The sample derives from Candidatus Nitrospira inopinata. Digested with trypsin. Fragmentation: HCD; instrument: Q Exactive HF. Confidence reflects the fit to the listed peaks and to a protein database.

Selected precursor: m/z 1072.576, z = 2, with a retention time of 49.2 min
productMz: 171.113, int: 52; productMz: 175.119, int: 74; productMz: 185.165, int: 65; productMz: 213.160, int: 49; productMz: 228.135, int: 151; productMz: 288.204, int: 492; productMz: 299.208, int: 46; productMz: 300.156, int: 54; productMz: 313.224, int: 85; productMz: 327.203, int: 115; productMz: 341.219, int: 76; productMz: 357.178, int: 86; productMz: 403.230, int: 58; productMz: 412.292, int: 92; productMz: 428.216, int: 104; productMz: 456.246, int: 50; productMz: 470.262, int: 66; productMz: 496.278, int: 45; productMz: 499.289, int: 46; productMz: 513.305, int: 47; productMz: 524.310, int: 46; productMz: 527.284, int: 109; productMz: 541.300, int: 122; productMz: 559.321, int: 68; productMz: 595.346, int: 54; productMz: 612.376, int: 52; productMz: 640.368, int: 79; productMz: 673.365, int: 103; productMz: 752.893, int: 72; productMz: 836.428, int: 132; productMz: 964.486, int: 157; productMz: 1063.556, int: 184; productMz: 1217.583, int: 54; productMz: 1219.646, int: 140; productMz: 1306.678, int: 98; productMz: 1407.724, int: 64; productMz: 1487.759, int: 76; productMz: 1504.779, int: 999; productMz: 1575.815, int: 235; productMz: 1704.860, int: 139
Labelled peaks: 171.11: int LG, 175.12: y_1, 185.17: a_2, 213.16: b_2, 228.14: int VQ, 288.20: y_2, 299.21: a_4, 300.16: int GLE, 327.20: b_4, 341.22: int LGGL, 357.18: int GGLE, 403.23: y_3, 541.30: int PTSGVV, 559.32: y_5, 612.38: a_7, 640.37: b_7, 673.37: y_6, 752.89: y_14++, 836.43: y_7, 964.49: y_8, 1063.56: y_9, 1219.65: y_11, 1306.68: y_12, 1407.72: y_13, 1487.76: y_14-NH3, 1504.78: y_14, 1575.82: y_15, 1704.86: y_16
Top hit: VLGGLEAPTSGVVQYNGVDLR
Probability correct: 0.99
Elemental formula: C94H154N26O31 | Matched intensity: 83% | Observed mass: 2143.137 Da | Order not fixed by the main ion series: V1-L2, G11-V12, G17-V18